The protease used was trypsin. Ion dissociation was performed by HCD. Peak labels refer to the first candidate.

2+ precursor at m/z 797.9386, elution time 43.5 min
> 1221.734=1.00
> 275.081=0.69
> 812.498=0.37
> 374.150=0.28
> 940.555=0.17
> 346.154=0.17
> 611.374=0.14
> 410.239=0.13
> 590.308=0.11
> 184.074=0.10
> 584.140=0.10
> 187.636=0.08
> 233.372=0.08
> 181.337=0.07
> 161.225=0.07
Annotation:
812.50	y8
940.56	y9 +Q
1221.73	y12 +PAI
611.37	y12(2+)
275.08	b3 +GC(cam)G
374.15	b4 +V
346.15	a4
410.24	int PAIQ
What it could be: {"GC(cam)GVPAIQPVLSGLAR": "90%"}
Chemical formula: C69H119N21O20S
Precursor error: -2.2 ppm
Explained intensity: 83%
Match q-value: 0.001
Measured neutral mass: 1593.863 Da
Stretches of unproven order: G1-G3, P5-I7, P9-R16